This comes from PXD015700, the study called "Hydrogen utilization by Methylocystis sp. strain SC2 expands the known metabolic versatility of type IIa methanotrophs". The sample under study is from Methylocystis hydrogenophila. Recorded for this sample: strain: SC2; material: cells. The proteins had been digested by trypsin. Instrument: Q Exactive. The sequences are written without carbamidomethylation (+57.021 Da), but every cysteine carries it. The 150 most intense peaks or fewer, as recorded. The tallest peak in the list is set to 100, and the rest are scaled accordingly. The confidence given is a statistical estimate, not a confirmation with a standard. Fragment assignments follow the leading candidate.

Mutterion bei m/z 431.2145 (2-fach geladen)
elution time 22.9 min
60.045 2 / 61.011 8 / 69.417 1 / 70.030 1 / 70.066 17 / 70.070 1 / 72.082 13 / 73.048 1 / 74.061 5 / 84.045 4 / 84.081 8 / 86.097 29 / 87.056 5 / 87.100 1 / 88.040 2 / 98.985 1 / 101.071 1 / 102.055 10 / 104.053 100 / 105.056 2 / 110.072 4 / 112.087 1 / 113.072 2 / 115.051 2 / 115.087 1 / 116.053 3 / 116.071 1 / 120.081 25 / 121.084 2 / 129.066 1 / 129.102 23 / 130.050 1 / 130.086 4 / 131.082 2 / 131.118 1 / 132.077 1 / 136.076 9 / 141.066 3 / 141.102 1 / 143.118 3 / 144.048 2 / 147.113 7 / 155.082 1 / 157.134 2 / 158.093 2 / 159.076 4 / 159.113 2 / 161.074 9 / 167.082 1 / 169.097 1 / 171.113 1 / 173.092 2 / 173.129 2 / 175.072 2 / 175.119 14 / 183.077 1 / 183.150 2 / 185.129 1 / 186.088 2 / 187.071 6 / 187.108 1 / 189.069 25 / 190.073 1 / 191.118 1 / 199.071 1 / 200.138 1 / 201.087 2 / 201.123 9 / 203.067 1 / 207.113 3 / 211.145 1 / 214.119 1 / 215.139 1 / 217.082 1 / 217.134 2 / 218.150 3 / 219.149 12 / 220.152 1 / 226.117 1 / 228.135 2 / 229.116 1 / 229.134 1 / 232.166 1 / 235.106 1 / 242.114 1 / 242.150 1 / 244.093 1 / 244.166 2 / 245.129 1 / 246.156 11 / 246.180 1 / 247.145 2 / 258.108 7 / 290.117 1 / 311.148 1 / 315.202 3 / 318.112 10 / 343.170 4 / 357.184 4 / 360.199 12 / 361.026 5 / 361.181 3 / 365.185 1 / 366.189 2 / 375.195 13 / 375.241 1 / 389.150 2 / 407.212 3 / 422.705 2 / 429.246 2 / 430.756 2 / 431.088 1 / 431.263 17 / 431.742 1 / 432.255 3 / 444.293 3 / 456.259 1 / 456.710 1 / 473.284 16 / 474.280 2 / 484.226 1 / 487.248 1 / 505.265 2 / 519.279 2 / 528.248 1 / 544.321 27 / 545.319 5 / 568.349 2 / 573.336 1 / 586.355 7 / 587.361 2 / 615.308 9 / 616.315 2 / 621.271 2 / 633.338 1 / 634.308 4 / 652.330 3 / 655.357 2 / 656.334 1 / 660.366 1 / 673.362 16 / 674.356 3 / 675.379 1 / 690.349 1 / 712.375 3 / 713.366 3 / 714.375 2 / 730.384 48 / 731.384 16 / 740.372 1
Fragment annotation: immonium E-H2O 84.05, immonium L/I 86.10, immonium N 87.06, immonium L/I iso1 87.10, immonium E 102.06, immonium M 104.05, immonium M iso1 105.06, immonium R-NH3 112.09, internal AL-CO 157.13, y1-NH3 158.09, internal GE-CO 159.08, a2 161.07, internal EA-CO 173.09, y1 175.12, internal EA-H2O 183.08, internal AL 185.13, internal NA 186.09, internal GE 187.07, b2 189.07, b2 iso1 190.07, internal LN-CO 200.14, internal EA 201.09, internal LN 228.14, y2 246.16, internal GEA 258.11, a3 290.12, b3 318.11, y3-NH3 343.17, y7-NH3^2 357.18, y3 360.20, b4 389.15, parent-NH3^2 422.71, y4-NH3 456.26, y4 473.28, b5-H2O 484.23, y5 544.32, y6-H2O 655.36, y6-NH3 656.33, y6 673.36, y7-H2O 712.38, y7 730.38, y7 iso1 731.38
Leading candidate: MGEALNAR (secure)
Mods: none | Calculated monoisotopic mass: 860.4174 Da | Matched intensity: 55% | Neutral mass: 860.414 Da